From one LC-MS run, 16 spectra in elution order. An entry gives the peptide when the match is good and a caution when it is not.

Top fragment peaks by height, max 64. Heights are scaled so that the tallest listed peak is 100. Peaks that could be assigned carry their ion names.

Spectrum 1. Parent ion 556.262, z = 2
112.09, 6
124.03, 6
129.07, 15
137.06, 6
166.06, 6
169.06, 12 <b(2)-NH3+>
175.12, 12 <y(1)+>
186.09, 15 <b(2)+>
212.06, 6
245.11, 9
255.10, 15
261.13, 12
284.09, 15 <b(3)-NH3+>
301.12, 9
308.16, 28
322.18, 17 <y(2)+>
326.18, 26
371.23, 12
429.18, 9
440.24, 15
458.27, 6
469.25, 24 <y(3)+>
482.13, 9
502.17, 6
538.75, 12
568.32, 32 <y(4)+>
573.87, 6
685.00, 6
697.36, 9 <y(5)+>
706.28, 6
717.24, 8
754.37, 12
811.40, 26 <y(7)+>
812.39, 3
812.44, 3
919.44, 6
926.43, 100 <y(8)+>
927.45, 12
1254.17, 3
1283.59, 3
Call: GQDGGEVFFR
Est. probability: 0.99

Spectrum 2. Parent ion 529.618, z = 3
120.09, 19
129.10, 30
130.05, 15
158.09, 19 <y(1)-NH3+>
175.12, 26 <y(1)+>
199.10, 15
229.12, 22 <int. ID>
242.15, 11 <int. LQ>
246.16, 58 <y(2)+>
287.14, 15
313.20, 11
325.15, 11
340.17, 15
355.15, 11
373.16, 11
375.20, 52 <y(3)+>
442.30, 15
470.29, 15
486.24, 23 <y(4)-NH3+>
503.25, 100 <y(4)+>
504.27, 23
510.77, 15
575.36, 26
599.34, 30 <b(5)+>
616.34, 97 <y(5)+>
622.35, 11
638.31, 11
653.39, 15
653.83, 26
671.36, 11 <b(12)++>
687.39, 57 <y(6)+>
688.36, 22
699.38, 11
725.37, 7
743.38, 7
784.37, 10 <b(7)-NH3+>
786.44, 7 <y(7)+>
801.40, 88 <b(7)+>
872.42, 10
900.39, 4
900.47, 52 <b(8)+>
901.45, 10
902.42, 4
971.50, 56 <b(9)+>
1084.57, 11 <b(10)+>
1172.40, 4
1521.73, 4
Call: KIDLESDVALQEAR
Est. probability: 0.99

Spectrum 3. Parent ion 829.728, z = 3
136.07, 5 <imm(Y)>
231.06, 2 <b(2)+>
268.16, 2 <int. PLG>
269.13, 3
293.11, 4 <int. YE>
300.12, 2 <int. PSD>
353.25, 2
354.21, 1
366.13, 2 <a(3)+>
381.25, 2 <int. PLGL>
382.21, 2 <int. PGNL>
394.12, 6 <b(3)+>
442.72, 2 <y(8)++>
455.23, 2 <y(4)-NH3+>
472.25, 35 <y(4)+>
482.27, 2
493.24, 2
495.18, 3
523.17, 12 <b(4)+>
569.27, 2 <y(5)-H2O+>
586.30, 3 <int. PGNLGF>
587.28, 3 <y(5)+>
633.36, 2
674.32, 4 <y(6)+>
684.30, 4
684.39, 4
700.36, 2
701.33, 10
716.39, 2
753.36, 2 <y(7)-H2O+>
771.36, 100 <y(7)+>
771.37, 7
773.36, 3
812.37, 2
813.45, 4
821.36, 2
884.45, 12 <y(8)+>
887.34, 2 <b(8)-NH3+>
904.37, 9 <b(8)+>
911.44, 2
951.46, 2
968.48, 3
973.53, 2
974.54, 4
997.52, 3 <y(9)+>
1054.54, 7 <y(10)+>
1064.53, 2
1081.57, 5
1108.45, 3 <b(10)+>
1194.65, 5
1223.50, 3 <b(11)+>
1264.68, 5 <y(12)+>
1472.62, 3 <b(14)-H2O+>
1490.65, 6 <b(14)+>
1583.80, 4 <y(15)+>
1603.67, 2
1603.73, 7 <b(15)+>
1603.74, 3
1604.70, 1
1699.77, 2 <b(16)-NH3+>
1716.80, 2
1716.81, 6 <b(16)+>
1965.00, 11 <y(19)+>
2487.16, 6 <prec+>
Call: DDYEPGNLGFDPLGLLPSDPAER
Est. probability: 0.99

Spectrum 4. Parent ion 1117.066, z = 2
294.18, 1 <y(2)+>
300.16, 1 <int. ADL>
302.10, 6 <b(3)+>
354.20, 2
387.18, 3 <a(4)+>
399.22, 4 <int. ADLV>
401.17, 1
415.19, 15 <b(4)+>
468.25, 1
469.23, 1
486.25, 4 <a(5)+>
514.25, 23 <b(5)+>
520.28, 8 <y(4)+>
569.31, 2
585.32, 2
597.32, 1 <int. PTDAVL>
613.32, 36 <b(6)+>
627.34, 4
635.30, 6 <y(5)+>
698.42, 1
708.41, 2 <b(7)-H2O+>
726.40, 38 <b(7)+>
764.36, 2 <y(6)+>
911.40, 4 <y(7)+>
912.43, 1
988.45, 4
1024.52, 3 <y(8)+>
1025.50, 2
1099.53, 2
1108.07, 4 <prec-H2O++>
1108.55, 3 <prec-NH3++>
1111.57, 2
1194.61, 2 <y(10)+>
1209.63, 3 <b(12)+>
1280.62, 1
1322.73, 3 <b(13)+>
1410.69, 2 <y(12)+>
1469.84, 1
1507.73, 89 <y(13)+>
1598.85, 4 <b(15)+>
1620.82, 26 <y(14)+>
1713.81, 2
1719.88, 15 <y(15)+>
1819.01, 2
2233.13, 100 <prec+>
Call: DADLVVLPTDAVLFEDPEFK
Est. probability: 0.99

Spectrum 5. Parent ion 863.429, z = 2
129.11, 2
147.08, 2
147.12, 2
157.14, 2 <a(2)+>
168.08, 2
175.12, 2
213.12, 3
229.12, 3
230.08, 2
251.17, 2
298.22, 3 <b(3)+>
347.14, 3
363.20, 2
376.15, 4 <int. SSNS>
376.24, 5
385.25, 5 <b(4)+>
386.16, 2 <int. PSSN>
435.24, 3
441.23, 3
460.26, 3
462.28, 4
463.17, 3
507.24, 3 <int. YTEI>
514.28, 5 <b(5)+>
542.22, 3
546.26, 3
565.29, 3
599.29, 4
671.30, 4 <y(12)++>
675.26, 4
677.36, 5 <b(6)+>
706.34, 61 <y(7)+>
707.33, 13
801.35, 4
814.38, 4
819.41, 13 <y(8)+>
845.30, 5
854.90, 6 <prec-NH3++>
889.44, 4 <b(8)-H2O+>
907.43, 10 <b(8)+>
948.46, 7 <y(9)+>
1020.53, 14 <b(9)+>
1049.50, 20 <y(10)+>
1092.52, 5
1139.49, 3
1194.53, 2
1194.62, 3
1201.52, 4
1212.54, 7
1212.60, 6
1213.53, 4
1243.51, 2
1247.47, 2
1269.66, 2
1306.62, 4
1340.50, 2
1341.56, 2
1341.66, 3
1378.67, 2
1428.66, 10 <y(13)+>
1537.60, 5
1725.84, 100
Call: AILSEYTEIPSSNSSK
Est. probability: 0.90

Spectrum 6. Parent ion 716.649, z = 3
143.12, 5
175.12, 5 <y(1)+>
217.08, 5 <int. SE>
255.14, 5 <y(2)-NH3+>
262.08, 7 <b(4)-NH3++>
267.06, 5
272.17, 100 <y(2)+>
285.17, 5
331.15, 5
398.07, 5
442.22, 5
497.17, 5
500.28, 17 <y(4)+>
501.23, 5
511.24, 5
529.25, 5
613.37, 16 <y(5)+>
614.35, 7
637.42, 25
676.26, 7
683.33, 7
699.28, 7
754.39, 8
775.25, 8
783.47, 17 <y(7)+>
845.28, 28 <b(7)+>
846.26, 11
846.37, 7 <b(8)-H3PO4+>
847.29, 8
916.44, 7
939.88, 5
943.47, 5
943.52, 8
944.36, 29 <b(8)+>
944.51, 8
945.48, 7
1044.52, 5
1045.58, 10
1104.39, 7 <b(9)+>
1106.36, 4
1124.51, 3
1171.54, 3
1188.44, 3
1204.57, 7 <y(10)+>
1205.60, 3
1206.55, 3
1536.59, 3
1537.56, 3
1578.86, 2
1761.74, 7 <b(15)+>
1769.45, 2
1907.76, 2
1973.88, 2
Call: RSES(+79.97)SM(+15.99)AVC(+57.02)TC(+57.02)GLIIDPR
Est. probability: 0.35
Runners-up: RSESS(+79.97)M(+15.99)AVC(+57.02)TC(+57.02)GLIIDPR (prob. 0.35); RS(+79.97)ESSM(+15.99)AVC(+57.02)TC(+57.02)GLIIDPR (prob. 0.30)

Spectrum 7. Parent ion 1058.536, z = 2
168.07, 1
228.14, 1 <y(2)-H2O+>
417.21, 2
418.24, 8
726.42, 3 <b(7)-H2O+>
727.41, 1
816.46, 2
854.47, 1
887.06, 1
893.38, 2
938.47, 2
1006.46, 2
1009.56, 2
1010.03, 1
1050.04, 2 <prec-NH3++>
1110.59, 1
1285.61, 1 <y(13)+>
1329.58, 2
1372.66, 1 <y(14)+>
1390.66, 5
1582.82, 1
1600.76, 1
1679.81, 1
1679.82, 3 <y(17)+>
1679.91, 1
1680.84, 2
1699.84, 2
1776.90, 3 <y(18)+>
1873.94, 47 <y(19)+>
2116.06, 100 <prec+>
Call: LEPPPPLSGGLPGTENADQAR
Est. probability: 0.90

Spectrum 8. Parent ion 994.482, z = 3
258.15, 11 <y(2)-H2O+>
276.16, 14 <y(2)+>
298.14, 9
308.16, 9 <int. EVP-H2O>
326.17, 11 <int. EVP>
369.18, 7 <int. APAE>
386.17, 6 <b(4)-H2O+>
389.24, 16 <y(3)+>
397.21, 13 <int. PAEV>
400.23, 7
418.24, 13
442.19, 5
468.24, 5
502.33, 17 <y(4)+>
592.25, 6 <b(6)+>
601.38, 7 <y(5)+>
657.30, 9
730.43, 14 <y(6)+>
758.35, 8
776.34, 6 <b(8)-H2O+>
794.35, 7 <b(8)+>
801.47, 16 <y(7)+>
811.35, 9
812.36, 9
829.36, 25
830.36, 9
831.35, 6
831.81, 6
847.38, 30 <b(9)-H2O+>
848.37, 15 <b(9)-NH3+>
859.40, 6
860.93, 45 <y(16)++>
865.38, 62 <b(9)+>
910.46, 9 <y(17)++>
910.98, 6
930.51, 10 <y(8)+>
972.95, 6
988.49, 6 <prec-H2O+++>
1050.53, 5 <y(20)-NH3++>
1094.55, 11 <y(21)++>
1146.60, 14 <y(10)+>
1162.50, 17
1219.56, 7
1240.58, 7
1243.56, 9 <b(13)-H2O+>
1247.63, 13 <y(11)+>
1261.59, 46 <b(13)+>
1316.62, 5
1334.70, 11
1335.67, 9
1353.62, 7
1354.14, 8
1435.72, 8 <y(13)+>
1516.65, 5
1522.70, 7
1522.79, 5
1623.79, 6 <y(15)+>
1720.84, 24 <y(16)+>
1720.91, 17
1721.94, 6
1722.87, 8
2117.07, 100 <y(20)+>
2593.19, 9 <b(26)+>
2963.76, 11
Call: NSTTTSTTAPAEVPTSTSTSEEAEVLIEK
Est. probability: 0.99

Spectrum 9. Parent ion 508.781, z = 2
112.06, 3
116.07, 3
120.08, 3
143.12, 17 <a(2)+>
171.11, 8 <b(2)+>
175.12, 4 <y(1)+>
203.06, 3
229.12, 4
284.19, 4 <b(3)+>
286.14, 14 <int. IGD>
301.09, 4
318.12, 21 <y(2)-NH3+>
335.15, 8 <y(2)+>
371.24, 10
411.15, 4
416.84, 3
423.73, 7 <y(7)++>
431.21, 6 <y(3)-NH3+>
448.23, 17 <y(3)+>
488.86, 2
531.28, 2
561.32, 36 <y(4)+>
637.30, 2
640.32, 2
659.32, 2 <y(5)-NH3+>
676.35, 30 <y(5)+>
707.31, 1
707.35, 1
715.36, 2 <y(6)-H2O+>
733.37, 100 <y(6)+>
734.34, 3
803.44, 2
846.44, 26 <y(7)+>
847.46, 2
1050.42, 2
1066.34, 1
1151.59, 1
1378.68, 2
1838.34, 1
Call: GLIGDIIC(+57.02)R
Est. probability: 0.98

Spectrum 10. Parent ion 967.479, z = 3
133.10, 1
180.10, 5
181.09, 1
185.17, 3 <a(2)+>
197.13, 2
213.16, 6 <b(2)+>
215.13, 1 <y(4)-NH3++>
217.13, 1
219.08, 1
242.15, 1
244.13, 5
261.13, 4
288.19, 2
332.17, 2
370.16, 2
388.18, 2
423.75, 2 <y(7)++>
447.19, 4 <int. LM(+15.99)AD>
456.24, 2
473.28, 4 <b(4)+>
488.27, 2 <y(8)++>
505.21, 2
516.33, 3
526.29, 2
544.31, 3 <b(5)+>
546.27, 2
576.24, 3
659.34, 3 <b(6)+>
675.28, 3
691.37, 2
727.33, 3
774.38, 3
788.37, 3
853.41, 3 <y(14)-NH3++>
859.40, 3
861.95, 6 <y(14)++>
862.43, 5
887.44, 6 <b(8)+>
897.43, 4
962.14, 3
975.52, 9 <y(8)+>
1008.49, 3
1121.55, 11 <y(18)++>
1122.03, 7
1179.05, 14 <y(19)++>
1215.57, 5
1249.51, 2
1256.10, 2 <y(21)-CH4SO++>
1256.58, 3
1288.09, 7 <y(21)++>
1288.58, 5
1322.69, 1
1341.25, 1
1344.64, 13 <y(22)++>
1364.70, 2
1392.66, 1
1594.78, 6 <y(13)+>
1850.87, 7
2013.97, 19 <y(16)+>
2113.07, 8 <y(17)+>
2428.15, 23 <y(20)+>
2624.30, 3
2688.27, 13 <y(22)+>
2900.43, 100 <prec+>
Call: IVLM(+15.99)ADEVYQQNVYQDERPFISAR
Est. probability: 0.90

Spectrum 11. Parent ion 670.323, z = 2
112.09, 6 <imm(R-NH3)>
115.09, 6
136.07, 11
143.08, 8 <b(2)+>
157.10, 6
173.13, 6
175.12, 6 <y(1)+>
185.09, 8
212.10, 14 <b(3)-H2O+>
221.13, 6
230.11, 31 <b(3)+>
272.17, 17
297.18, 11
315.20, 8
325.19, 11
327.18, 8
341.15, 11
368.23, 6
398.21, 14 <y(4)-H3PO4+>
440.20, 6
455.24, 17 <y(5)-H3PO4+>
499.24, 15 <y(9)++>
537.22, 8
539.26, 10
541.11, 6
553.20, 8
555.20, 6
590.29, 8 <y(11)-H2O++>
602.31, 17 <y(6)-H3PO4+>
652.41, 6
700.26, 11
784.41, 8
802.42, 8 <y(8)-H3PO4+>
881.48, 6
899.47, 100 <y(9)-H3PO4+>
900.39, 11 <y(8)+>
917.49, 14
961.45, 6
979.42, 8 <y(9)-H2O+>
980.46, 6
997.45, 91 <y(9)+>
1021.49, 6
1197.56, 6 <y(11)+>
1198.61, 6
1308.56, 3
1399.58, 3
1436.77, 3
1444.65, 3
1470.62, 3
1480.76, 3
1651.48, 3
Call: AASLPSLFGGS(+79.97)PR
Est. probability: 0.98

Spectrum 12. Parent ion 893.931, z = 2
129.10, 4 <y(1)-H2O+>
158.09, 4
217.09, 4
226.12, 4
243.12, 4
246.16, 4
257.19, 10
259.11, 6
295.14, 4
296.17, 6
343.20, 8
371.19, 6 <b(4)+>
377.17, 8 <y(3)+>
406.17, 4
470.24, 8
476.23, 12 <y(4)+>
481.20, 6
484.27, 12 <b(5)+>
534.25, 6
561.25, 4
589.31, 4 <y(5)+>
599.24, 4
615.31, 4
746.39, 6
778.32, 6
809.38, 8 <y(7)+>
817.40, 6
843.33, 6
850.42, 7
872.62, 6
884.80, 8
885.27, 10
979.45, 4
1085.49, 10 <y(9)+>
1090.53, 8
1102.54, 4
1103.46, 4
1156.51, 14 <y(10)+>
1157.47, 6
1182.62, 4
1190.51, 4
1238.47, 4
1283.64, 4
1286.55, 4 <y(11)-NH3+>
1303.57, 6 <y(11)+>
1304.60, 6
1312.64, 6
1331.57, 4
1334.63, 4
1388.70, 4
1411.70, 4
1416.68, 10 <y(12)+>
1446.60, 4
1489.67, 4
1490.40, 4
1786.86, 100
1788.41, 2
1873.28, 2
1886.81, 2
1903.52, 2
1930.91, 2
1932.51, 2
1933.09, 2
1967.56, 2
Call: AAVELFAEM(+15.99)GYIVDDK
Est. probability: 0.90

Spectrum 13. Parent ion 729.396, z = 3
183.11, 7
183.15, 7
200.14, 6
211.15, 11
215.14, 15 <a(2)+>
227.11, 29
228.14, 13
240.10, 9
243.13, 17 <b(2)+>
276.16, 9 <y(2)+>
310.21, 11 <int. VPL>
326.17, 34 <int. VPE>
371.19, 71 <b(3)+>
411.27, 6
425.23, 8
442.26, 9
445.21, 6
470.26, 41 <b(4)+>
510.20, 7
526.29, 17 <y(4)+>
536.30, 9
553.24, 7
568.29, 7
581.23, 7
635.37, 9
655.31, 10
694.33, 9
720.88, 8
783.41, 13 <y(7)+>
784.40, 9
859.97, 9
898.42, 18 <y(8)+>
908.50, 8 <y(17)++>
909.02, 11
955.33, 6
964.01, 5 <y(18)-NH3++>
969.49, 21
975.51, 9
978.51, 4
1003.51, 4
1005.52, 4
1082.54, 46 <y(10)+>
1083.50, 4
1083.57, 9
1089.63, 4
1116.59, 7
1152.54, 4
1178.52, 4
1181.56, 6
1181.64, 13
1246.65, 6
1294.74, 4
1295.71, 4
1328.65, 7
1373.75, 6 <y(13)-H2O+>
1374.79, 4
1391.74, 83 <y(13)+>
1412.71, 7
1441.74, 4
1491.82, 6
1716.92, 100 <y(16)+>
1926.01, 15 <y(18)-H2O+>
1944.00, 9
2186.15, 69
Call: IEQVPEVPLVLADGAEHIEK
Est. probability: 0.90

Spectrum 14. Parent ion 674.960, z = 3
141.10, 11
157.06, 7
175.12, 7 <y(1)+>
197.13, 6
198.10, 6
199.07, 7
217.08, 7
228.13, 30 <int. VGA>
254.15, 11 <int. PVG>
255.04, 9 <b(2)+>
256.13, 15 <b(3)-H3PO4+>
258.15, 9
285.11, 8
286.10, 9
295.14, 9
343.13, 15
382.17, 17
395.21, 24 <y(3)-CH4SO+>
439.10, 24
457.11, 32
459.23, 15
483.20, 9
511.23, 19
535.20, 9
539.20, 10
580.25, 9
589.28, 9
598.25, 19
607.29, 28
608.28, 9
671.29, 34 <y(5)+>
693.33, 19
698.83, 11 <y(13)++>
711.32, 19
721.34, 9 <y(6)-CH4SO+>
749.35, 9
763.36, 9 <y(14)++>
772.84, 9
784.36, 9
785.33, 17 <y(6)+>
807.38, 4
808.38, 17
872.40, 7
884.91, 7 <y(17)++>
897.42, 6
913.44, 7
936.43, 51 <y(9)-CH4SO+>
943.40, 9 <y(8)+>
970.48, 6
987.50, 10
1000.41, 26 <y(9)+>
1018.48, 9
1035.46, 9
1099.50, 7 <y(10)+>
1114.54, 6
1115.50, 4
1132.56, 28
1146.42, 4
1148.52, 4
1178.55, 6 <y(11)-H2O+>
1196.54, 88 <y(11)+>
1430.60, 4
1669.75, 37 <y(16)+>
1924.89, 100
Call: SS(+79.97)VGSESLPVGASNPDHM(+15.99)R
Est. probability: 0.60
Runners-up: S(+79.97)SVGSESLPVGASNPDHM(+15.99)R (prob. 0.40)

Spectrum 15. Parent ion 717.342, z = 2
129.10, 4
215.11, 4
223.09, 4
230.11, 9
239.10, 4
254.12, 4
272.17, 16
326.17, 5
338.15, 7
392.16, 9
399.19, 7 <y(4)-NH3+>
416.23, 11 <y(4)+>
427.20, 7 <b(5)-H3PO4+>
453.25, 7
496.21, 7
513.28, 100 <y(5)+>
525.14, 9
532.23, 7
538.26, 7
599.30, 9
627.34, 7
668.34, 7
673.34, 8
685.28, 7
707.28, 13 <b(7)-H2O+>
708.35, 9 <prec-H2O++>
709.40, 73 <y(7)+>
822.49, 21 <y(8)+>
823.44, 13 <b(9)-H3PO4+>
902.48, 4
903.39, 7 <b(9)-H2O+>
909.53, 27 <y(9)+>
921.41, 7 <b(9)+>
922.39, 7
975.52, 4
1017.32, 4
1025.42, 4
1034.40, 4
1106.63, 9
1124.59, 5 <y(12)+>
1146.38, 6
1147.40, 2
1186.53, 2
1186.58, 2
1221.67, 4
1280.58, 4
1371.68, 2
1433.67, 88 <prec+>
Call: T(+79.97)QSGASLPVPPSGR
Est. probability: 0.55
Runners-up: TQS(+79.97)GASLPVPPSGR (prob. 0.30)

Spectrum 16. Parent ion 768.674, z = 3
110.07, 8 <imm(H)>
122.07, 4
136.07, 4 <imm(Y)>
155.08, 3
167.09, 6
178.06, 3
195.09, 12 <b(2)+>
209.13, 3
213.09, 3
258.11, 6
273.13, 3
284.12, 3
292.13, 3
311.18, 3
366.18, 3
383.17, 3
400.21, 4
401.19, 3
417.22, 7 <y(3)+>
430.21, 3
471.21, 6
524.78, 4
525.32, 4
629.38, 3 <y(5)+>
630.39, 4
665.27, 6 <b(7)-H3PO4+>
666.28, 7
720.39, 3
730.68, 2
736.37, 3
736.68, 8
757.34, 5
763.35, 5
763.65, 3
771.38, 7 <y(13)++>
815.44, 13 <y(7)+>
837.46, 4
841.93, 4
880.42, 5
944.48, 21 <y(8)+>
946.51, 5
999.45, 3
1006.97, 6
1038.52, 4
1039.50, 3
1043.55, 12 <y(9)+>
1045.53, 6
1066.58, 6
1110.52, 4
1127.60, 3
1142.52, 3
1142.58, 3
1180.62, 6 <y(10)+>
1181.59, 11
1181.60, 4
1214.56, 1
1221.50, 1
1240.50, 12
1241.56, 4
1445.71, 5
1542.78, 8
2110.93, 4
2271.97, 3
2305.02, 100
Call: GHNDTGT(+79.97)PTYHVEGEVIQNR
Est. probability: 0.55
Runners-up: GHNDTGTPTY(+79.97)HVEGEVIQNR (prob. 0.15); GHNDT(+79.97)GTPTYHVEGEVIQNR (prob. 0.15); GHNDTGTPT(+79.97)YHVEGEVIQNR (prob. 0.10)

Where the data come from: Recorded for this sample: organism: Physcomitrella patens. Enzyme: trypsin. Acquisition instrument: TripleTOF 5600.